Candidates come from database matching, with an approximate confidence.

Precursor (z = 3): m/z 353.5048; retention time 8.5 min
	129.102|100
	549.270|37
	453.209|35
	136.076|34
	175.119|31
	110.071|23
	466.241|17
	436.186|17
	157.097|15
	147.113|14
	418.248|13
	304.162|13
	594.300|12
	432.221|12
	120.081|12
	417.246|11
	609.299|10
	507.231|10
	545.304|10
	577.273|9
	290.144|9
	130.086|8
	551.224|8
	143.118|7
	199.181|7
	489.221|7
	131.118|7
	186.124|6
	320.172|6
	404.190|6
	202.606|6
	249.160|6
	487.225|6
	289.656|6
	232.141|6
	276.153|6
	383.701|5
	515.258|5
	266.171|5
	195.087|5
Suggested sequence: PGHGTGVYDR - secure, 99%
Modified residues: none
Formula: C45H67N15O15
Theoretical neutral mass: 1057.4941 Da
Precursor mass error: -1.4 ppm
Intensity explained: 31%
Cleavages seen: 5 of 9
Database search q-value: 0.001
Neutral mass: 1057.493 Da
Stretches of unproven order: P1-T5
Explained peaks:
	129.102|100 <none>
	549.270|37 <none>
	453.209|35 <y3>
	136.076|34 <Imm-Y>
	175.119|31 <y1>
	110.071|23 <Imm-H>
	466.241|17 <none>
	436.186|17 <y3-NH3>
	157.097|15 <none>
	147.113|14 <none>
	418.248|13 <none>
	304.162|13 <none>
	594.300|12 <none>
	432.221|12 <none>
	120.081|12 <none>
	417.246|11 <none>
	609.299|10 <y5>
	507.231|10 <b6>
	545.304|10 <none>
	577.273|9 <none>
	290.144|9 <y2>
	130.086|8 <none>
	551.224|8 <none>
	143.118|7 <none>
	199.181|7 <none>
	489.221|7 <b6-H2O>
	131.118|7 <none>
	186.124|6 <none>
	320.172|6 <none>
	404.190|6 <none>
	202.606|6 <none>
	249.160|6 <none>
	487.225|6 <none>
	289.656|6 <none>
	232.141|6 <none>
	276.153|6 <none>
	383.701|5 <none>
	515.258|5 <none>
	266.171|5 <none>
	195.087|5 <none>

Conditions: The digestion used trypsin. Acquired on Orbitrap Exploris 480 with HCD.